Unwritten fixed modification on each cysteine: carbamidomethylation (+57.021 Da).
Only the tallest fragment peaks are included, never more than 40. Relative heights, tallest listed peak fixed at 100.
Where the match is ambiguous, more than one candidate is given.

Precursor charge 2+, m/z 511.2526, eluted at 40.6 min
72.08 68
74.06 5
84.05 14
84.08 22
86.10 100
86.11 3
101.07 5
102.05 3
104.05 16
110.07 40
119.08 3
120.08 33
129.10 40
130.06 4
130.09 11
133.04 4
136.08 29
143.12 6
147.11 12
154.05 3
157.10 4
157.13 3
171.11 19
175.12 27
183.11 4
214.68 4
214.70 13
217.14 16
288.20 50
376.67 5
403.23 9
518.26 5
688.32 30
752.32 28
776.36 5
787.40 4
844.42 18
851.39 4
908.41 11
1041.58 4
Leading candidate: LGVSM[+15.9949]DDLR (prob. 99%)
Error: -0.3 ppm | Explained intensity: 65% | Source protein: Vitellogenin domain-containing protein (DPMN_085284, A0A9D3YGL5) | Measured neutral mass: 1020.491 Da
Fragment annotation:
V immonium	72.08
L/I immonium	86.10
M immonium	104.05
int GV-CO	129.10
a2	143.12
int GV	157.10
b2	171.11
y1	175.12
y2	288.20
y6++	376.67
y3	403.23
y4	518.26
y6-CH4SO	688.32
y6	752.32
y7-CH4SO	787.40
y8-CH4SO	844.42
y7	851.39
y8	908.41

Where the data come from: Biological source: Dreissena polymorpha. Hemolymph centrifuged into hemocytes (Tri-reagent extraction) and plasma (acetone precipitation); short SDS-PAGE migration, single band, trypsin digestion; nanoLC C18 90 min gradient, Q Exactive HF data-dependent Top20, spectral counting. Proteins were cut into peptides with trypsin. Recorded on Q Exactive HF.